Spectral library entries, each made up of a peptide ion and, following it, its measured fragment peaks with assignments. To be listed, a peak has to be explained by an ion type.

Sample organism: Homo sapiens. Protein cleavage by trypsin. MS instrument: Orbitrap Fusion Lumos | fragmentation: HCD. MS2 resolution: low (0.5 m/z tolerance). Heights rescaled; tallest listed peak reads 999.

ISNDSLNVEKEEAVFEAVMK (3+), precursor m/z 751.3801
1070.13(999) y19^2
1026.67(392) y18^2
724.34(312) y6
173.14(268) a2
201.09(254) b2
812.02(238) y14^2
430.25(226) b4 or y4-H2O
969.80(154) y17^2
894.38(153) y8
278.16(143) y2
1152.59(141) y10
823.40(141) y7
912.15(140) y16^2
577.35(130) y5
260.16(129) y2-H2O
1023.58(123) y9
715.34(105) b13^2
Conf.: good

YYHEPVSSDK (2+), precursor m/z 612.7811
449.96(999) y8^2
632.30(759) y6
299.16(442) a2
761.29(371) y7
464.13(361) b3
633.36(343) y6 isotope
898.40(338) y8
593.21(225) b4
436.20(191) y4 or a3
531.21(187) y9^2
762.27(183) y7 isotope
147.07(182) y1
604.01(167) p-H2O^2
129.14(160) y1-H2O
743.28(157) y7-H2O
465.22(148) b3 isotope
349.06(100) y3
594.14(88) b4 isotope
262.02(79) y2
446.24(64) b3-H2O
789.23(60) b6
Conf.: firm